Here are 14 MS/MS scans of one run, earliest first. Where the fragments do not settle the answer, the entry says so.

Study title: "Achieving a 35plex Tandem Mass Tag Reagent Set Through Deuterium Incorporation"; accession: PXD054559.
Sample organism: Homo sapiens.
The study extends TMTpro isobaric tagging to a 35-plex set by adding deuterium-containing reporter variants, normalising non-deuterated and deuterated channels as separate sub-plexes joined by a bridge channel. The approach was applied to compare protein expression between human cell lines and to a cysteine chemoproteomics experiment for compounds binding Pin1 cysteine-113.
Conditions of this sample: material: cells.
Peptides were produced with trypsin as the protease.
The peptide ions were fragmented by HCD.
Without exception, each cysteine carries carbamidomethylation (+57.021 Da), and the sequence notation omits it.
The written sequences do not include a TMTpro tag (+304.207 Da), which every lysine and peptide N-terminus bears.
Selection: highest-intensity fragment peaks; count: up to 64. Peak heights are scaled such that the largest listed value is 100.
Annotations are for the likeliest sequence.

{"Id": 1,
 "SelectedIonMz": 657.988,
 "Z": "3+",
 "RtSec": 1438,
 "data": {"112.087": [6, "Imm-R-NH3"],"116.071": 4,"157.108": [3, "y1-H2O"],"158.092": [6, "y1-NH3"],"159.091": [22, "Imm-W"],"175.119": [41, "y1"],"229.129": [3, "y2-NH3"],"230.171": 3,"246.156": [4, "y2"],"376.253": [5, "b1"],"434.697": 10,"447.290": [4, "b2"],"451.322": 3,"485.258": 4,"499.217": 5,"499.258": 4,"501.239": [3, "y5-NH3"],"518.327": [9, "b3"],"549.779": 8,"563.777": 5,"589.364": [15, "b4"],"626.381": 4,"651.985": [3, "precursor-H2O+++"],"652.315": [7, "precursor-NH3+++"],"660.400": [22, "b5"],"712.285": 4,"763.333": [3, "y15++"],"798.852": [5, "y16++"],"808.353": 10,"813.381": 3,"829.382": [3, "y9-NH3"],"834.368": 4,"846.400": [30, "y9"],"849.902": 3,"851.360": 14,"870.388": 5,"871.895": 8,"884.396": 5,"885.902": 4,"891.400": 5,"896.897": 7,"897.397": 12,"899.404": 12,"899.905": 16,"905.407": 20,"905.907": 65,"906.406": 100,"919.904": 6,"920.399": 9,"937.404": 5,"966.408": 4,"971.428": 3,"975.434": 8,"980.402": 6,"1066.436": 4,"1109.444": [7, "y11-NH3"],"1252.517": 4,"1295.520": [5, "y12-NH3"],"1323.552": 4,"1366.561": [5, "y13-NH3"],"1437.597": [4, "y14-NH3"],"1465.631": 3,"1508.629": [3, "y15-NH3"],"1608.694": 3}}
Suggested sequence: AAAAAWEEPSSGNGTAR and a sodium ion in place of a proton (+21.982 Da), position not fixed by the fragments
Confidence: 90%
Protein match: Protein RCC2 (RCC2, Q9P258)

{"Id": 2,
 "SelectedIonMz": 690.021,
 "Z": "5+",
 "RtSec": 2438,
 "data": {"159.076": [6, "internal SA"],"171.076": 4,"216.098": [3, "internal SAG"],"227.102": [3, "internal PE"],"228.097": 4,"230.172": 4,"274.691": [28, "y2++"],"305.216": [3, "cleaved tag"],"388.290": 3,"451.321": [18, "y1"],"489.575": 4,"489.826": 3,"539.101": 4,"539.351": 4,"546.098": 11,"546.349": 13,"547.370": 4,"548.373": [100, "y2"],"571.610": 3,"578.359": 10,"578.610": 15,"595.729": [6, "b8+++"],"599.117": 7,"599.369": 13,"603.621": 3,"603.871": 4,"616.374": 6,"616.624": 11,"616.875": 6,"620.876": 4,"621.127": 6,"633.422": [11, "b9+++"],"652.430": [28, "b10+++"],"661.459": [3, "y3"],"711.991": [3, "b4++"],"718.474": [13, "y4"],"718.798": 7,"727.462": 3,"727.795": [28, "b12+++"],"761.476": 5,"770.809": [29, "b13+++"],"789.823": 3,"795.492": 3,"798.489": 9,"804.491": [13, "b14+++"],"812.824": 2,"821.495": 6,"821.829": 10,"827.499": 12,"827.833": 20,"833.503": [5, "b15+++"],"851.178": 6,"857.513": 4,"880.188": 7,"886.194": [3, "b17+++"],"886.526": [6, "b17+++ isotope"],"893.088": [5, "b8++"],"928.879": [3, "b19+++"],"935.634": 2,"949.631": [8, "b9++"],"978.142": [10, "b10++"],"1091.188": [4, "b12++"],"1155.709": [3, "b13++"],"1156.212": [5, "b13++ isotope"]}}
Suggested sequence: KKPRPPPALGPEETSASAGLPK via the M+1 peak
Confidence: 99%
Modifications: only the fixed ones
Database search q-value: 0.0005
Protein match: Protein SET (SET, Q01105)

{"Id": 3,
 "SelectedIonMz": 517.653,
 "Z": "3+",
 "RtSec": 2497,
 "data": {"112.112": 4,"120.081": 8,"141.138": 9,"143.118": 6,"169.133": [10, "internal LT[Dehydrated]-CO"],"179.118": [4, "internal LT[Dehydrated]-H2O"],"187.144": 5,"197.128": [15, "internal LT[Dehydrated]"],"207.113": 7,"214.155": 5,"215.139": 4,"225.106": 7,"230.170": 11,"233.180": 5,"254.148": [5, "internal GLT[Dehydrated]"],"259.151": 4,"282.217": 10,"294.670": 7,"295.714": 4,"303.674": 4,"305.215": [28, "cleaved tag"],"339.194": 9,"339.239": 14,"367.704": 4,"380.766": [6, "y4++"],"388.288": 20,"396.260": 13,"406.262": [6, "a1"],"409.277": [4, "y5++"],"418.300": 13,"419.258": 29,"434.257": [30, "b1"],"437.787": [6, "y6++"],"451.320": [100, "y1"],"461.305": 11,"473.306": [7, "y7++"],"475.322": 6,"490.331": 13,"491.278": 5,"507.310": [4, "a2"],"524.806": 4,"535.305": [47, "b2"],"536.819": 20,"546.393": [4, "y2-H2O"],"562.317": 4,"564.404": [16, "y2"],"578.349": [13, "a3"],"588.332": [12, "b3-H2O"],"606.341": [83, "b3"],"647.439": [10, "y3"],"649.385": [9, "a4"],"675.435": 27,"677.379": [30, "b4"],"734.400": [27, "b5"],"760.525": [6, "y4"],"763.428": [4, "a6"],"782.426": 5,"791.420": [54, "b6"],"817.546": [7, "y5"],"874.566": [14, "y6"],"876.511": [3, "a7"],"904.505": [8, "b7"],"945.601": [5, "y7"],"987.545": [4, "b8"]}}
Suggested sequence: ETAAGGLT[Dehydrated]LK
Confidence: 90%
Modifications: dehydration on T8
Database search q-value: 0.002
Protein match: Symplekin (SYMPK, Q92797)

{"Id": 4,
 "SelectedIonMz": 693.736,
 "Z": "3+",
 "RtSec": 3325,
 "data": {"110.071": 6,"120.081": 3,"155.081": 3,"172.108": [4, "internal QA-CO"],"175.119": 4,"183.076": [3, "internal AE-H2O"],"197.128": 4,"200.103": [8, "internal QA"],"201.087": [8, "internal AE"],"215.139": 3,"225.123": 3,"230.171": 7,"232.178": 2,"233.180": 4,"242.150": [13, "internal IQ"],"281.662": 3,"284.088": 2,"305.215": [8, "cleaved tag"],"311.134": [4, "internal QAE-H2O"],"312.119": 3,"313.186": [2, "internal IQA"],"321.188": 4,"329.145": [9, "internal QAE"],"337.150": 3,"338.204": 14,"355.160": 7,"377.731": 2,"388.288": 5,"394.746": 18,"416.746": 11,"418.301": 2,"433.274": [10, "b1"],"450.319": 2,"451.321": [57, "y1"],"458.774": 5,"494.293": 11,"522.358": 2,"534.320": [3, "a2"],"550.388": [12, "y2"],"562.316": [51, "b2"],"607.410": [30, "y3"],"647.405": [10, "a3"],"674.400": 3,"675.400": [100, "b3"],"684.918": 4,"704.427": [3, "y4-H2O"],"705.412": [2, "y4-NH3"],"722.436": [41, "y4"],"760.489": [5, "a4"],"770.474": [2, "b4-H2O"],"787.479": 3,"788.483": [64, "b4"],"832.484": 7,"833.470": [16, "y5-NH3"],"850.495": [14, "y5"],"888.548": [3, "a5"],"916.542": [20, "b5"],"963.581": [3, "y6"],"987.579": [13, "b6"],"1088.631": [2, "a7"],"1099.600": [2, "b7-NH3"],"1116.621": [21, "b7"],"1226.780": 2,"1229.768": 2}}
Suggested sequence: QELIQAEIQN[Deamidated]GVK
Confidence: 99%
Modifications: deamidation on N10
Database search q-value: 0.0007
Protein match: Aminoacyl tRNA synthase complex-interacting multifunctional protein 1 (AIMP1, Q12904)

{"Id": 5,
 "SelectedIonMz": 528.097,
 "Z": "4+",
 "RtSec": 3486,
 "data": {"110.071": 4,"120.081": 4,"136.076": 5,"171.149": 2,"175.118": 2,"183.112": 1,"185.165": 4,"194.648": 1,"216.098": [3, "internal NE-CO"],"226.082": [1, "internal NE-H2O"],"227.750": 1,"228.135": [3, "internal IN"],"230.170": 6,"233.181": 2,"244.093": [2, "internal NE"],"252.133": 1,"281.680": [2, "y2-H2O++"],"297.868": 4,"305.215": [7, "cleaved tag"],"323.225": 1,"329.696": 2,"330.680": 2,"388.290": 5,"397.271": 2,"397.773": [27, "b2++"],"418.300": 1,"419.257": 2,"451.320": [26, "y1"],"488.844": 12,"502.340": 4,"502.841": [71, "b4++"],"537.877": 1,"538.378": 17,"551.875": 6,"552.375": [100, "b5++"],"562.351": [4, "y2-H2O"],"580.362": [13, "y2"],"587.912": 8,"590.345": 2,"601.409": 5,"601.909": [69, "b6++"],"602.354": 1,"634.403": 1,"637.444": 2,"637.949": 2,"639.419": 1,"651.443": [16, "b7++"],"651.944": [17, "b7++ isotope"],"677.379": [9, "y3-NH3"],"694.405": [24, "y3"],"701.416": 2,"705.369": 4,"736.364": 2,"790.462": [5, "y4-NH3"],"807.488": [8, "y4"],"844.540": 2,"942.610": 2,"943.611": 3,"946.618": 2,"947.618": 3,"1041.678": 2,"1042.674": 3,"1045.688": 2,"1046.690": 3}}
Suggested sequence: GKPLVVVINEK via the M+1 peak
Confidence: 99%
Modifications: only the fixed ones
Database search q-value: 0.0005
Protein match: UDP-N-acetylglucosamine transferase subunit ALG13 (ALG13, Q9NP73)

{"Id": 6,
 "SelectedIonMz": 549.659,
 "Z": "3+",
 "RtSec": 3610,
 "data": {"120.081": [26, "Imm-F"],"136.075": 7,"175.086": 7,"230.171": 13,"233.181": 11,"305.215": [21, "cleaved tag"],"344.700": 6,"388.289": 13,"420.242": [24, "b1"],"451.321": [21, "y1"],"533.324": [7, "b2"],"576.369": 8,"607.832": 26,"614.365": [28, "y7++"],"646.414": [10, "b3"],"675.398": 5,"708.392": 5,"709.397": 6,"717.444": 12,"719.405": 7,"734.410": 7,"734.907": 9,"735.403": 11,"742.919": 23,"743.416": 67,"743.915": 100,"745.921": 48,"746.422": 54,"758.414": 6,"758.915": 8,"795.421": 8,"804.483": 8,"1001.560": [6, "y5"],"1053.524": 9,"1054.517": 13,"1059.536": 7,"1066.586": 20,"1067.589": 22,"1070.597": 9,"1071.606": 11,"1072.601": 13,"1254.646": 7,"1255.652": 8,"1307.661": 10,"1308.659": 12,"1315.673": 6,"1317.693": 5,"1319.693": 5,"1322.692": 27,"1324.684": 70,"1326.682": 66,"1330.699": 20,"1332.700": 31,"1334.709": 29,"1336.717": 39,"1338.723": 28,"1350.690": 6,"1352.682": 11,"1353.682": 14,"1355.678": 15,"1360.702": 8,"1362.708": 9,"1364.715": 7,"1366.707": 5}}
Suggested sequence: DLLCSFRK
Confidence: 30%

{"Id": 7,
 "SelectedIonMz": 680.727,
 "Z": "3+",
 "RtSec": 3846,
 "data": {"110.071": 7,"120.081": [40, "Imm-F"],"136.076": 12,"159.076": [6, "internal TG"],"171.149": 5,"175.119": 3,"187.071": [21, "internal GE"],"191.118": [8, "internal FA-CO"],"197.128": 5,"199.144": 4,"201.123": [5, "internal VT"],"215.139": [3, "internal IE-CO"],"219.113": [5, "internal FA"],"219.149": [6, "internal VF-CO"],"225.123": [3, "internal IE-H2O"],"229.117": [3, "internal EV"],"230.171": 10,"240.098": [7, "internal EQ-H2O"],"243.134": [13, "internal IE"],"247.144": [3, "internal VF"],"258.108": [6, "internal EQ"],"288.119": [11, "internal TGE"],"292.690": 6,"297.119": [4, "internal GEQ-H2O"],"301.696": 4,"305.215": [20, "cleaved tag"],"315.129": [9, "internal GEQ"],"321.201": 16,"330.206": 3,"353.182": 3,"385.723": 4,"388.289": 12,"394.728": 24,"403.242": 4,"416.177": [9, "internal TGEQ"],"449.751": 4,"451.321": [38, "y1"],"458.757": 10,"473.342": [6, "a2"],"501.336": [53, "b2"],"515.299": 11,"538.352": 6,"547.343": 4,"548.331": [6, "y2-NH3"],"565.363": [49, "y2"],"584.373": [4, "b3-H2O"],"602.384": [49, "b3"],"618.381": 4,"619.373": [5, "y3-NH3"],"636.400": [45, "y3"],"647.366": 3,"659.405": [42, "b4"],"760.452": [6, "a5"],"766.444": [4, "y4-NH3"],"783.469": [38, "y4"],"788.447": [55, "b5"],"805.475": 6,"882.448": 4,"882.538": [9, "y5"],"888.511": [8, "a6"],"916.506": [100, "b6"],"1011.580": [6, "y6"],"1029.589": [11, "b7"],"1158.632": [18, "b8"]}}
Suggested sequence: PVTGEQIEVFANK
Confidence: 99%
Modifications: only the fixed ones
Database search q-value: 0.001
Protein match: THO complex subunit 1 (THOC1, Q96FV9)

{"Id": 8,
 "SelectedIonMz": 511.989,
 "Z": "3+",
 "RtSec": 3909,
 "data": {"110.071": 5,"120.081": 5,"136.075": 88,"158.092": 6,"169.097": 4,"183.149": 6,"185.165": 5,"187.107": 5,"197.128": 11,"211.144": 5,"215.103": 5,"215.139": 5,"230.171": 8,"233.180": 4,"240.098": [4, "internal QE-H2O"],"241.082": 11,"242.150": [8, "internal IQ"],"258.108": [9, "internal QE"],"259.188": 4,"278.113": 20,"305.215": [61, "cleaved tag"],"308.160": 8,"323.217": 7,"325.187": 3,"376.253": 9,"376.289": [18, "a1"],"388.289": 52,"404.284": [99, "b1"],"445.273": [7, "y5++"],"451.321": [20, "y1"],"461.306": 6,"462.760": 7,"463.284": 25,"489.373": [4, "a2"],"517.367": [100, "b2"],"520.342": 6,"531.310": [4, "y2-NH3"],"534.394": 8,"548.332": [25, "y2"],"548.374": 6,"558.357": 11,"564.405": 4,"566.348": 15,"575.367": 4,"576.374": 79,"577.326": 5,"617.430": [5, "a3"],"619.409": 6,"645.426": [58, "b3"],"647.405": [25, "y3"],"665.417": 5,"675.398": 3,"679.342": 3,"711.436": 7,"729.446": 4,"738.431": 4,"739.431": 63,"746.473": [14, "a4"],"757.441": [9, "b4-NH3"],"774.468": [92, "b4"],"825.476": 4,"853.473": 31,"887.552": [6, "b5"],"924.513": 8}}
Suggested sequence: VIQEIVD[Dehydrated]K
Confidence: 85%
Modifications: dehydration on D7
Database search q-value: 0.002

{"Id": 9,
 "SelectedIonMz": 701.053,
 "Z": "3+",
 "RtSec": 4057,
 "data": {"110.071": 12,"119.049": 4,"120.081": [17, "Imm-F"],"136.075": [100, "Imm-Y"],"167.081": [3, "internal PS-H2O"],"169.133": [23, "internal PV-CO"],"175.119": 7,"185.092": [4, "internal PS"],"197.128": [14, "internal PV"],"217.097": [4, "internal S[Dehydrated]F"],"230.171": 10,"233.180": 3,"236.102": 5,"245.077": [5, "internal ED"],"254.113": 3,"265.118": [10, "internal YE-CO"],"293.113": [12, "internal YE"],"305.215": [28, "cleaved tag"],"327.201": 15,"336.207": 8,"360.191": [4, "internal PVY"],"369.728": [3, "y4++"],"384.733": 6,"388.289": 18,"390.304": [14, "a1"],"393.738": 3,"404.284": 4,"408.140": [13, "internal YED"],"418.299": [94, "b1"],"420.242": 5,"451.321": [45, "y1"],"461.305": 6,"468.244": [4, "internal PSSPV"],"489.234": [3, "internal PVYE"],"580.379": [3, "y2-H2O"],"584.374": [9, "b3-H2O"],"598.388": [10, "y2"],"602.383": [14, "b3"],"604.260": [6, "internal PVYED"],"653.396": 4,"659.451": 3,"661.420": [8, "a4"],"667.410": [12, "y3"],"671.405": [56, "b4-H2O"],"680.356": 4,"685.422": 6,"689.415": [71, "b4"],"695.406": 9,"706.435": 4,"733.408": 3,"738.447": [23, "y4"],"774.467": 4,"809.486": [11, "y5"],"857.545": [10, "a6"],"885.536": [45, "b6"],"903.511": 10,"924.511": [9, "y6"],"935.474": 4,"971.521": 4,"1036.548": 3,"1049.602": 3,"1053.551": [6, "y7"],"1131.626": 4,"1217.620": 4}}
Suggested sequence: LPSSPVYEDAAS[Dehydrated]FK
Confidence: 90%
Modifications: dehydration on S12
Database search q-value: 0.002
Protein match: Src substrate cortactin (CTTN, Q14247)

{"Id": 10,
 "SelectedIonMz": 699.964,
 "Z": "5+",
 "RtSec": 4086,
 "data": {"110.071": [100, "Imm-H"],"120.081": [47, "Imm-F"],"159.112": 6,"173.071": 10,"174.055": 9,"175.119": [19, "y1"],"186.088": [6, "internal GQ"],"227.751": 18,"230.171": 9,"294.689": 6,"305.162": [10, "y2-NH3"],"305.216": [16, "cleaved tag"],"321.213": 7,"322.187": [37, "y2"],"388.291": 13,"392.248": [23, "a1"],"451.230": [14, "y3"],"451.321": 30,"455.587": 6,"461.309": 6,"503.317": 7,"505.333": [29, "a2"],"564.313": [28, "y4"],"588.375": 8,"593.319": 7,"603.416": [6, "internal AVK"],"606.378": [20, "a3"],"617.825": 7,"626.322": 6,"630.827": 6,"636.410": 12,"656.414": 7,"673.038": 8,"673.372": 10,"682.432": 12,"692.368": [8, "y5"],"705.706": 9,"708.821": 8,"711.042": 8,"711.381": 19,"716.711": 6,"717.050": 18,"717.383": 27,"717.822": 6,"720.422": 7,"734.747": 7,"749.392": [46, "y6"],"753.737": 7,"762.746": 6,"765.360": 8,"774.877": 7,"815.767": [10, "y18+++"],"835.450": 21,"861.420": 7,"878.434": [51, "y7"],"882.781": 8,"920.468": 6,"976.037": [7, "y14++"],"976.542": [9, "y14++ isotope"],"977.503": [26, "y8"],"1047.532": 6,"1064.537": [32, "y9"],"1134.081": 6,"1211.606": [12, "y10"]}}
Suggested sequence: N[Deamidated]LTNDWEDHLAVKHFSVEGQLEFR via the M+2 peak
Confidence: 45%
Runners-up: NLTN[Deamidated]DWEDHLAVKHFSVEGQLEFR via the M+2 peak, 40%; NLTNDWEDHLAVKHFSVEGQLEFR via the M+3 peak, 5%
The extra dalton could be deamidation or an isotope peak.
Protein match: Heat shock protein HSP 90-alpha A2 (HSP90AA2P, Q14568)

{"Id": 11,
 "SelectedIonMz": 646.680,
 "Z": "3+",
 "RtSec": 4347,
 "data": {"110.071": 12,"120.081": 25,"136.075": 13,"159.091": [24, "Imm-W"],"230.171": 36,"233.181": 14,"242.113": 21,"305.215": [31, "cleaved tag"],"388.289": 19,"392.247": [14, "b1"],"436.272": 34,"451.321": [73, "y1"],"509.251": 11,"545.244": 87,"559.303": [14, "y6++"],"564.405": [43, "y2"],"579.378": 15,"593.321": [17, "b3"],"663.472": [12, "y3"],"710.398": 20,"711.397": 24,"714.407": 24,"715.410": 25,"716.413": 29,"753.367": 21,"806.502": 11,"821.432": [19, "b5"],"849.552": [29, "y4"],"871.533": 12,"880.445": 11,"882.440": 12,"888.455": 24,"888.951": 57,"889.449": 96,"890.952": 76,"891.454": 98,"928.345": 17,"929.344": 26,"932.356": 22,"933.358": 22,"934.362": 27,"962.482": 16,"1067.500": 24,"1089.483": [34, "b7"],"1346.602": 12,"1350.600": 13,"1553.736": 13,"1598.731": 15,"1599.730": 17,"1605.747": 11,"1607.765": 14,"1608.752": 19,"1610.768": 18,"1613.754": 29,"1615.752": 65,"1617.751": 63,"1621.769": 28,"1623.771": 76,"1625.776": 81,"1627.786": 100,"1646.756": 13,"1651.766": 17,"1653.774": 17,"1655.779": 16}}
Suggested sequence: SNSVEMDWVLK with a sodium ion in place of a proton (+21.982 Da) (unlocalised)
Confidence: 40%

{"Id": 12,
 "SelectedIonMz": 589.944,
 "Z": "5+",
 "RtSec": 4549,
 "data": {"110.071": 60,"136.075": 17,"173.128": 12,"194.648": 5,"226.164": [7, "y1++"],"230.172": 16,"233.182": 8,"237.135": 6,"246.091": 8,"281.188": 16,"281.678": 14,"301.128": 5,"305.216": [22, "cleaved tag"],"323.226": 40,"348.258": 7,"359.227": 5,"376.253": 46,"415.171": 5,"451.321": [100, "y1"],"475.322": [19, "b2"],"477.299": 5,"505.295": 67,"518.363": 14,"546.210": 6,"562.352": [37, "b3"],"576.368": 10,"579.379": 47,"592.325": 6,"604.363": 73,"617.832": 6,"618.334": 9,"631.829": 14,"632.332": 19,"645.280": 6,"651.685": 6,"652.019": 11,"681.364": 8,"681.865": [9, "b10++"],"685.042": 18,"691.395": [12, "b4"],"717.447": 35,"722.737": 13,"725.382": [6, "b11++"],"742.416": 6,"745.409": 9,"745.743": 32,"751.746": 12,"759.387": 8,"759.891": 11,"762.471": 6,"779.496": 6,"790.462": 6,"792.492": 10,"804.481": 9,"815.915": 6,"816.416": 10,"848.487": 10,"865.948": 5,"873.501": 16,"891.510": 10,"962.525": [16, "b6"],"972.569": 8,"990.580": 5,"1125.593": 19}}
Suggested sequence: VASERDTDIASLQEELKK via the M+1 peak
Confidence: 65%

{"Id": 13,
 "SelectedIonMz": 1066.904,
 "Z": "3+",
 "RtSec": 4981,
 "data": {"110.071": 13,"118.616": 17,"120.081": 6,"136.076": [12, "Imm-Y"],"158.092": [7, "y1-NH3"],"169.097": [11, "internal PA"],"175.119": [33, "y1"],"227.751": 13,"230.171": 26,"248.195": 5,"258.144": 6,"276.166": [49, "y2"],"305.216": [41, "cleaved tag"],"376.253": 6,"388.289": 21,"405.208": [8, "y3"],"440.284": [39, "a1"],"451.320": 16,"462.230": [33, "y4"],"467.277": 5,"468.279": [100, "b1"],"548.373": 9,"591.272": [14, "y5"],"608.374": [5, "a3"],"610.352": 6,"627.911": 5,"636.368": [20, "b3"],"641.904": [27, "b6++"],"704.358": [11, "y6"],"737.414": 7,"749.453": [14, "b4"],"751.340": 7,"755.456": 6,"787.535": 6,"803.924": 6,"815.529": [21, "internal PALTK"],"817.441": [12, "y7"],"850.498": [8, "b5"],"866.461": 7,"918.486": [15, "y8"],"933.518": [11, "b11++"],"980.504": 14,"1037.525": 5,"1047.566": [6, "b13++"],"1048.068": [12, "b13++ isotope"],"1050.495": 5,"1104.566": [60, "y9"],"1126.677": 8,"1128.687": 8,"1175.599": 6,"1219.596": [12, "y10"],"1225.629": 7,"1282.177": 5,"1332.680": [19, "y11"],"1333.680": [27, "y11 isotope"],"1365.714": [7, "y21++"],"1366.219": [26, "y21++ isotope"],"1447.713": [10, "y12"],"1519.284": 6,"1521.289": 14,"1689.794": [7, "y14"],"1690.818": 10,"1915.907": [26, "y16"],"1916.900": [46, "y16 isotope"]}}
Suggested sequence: YPALTKPENQDIDWTLLEGETR via the M+1 peak
Confidence: 85%
Modifications: only the fixed ones
Protein match: Plastin-3 (PLS3, P13797)

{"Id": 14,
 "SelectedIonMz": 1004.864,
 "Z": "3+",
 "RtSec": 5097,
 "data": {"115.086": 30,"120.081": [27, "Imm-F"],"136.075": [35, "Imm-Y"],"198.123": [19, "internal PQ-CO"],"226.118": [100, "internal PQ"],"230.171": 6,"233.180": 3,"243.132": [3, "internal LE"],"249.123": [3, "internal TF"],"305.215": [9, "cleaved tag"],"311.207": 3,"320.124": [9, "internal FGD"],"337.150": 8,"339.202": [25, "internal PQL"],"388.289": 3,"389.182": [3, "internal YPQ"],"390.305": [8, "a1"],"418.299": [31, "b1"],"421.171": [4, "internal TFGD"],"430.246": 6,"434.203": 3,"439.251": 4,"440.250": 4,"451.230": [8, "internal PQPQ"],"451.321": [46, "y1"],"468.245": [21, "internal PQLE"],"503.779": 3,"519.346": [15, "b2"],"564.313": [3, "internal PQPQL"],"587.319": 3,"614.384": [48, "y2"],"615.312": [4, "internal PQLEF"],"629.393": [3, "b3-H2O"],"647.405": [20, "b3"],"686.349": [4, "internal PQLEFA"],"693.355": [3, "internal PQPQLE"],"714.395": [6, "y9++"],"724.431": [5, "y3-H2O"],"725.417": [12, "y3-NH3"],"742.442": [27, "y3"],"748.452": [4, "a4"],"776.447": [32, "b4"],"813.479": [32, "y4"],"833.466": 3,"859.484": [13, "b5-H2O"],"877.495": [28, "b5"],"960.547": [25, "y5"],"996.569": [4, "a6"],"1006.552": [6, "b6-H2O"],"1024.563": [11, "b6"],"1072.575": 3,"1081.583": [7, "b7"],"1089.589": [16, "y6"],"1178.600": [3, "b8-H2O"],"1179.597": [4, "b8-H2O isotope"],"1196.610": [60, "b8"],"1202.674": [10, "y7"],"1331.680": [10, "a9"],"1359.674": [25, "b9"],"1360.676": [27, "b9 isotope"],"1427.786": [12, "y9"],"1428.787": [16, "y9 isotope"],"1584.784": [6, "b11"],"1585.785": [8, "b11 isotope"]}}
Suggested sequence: ITQETFGDYPQPQLEFAQYK via the M+1 peak
Confidence: 99%
Modifications: only the fixed ones
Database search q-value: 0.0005
Protein match: Centromere protein N (CENPN, Q96H22)